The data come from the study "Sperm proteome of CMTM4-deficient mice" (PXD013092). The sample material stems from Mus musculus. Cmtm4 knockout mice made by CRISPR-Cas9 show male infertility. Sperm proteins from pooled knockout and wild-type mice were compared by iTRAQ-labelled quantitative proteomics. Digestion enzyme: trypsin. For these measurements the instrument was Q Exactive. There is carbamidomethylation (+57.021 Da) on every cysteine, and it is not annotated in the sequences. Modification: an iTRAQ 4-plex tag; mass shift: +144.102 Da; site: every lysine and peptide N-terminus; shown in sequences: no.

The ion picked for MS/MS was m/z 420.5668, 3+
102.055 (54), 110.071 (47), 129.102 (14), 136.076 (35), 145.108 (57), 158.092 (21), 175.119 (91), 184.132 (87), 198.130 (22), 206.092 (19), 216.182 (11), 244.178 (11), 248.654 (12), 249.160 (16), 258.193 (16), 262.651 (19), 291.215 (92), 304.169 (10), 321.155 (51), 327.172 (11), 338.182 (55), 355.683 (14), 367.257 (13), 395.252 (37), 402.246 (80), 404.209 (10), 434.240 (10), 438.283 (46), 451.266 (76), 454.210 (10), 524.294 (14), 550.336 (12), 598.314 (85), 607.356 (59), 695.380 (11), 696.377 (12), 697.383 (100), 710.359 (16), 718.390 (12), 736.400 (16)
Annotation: 175.119 is y1, 338.182 is y2, 451.266 is y3, 550.336 is y4, 607.356 is y5, 736.400 is y6, 258.193 is b1, 395.252 is b2, 198.130 is b2^2, 524.294 is b3, 262.651 is b3^2, 327.172 is b4^2, 710.359 is b5, 355.683 is b5^2, 158.092 is y1-NH3, 321.155 is y2-NH3, 434.240 is y3-NH3, 718.390 is y6-H2O, 367.257 is a2, 102.055 is imm. E, 110.071 is imm. H, 136.076 is imm. Y, 145.108 is tag ion
Candidate peptides:
- LHEEGVIYR, 99%
Mods: only the fixed ones; Chemical formula: C54[13C]3H90N15[15N]O16; Calculated monoisotopic mass: 1258.6792 Da; Error: -0.5 ppm; Intensity explained: 55%; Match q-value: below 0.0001; Observed mass: 1258.679 Da; Residues whose order the peaks leave open: none